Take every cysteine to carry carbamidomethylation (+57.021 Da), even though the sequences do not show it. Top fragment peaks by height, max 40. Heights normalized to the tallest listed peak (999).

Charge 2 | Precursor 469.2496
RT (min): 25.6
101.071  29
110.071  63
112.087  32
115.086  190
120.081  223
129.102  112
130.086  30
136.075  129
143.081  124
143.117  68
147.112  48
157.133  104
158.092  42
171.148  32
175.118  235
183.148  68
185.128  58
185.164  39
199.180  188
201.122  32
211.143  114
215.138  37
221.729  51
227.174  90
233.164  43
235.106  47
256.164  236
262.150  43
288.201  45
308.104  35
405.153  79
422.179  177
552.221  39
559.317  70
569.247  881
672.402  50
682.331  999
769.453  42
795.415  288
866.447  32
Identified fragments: 175.118 y1 | 262.150 y2 | 422.179 y3 | 569.247 y4 | 682.331 y5 | 795.415 y6 | 866.447 y7 | 143.081 b2 | 256.164 b3 | 158.092 y1-NH3 | 405.153 y3-NH3 | 552.221 y4-NH3 | 115.086 a2 | 157.133 int AI-CO | 185.128 int AI | 199.180 int IL-CO | 227.174 int IL | 308.104 int FC | 112.087 imm. R-NH3 | 120.081 imm. F
ID: AAILFCSR
Reliability: 99%
Could also be: none found
Modifications: only the fixed ones
Elemental formula: C41H68N12O11S
Precursor error: -0.5 ppm
Matched intensity: 78%
Cleavages seen: 7 of 7
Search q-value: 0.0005
Stretches of unproven order: none

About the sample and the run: The sample: organism: Homo sapiens; material: ancient dental calculus; protein fraction: insoluble (GuHCl). The digestion used trypsin.